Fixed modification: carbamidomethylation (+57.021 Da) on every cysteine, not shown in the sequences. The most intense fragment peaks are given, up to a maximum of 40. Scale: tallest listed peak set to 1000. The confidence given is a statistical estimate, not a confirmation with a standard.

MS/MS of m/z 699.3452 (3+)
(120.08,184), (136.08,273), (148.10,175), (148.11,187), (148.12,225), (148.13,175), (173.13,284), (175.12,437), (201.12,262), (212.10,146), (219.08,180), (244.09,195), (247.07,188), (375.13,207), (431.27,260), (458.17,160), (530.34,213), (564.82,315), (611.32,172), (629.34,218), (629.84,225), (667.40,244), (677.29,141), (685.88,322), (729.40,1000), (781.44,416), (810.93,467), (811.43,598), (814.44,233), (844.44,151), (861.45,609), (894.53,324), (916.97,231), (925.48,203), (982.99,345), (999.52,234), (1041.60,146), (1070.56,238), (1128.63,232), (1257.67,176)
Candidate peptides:
1. MDQTYSLESFLNHVQKR, very high
Modifications: none | Chemical formula: C91H142N26O29S | Calculated monoisotopic mass: 2095.0157 Da | Precursor mass error: -0.9 ppm | Matched intensity: 81% | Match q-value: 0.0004 | Protein's organism: Escherichia coli
Marked peaks:
(120.08,184) [immonium F], (136.08,273) [immonium Y], (148.10,175) [unknown], (148.11,187) [unknown], (148.12,225) [unknown], (148.13,175) [unknown], (173.13,284) [int. SL-CO], (175.12,437) [y1], (201.12,262) [int. SL], (212.10,146) [unknown], (219.08,180) [a2], (244.09,195) [int. DQ], (247.07,188) [b2], (375.13,207) [b3], (431.27,260) [y3], (458.17,160) [b4-H2O], (530.34,213) [y4], (564.82,315) [y9^2], (611.32,172) [unknown], (629.34,218) [y10^2], (629.84,225) [y10^2 13C], (667.40,244) [y5], (677.29,141) [unknown], (685.88,322) [y11^2], (729.40,1000) [y12^2], (781.44,416) [y6], (810.93,467) [y13^2], (811.43,598) [y13^2 13C], (814.44,233) [unknown], (844.44,151) [unknown], (861.45,609) [y14^2], (894.53,324) [y7], (916.97,231) [y15-NH3^2], (925.48,203) [y15^2], (982.99,345) [y16^2], (999.52,234) [unknown], (1041.60,146) [y8], (1070.56,238) [unknown], (1128.63,232) [y9], (1257.67,176) [y10]

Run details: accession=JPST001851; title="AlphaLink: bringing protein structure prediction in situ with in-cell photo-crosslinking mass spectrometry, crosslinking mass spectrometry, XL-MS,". Source species: Escherichia coli. The sample: run type: fraction series; strain: K12; material: cells; treatment: photo-leucine labelling and in-cell UV crosslinking; dose: 0.75 mM photo-leucine; time: 22 h growth; medium: M9 minimal medium with 0.2% glucose; extract: membrane fraction, crosslinked peptides enriched by SCX and SEC; fraction: SCX20_SEC10. Enzyme used for proteolysis: trypsin. Recorded on Orbitrap Fusion Lumos.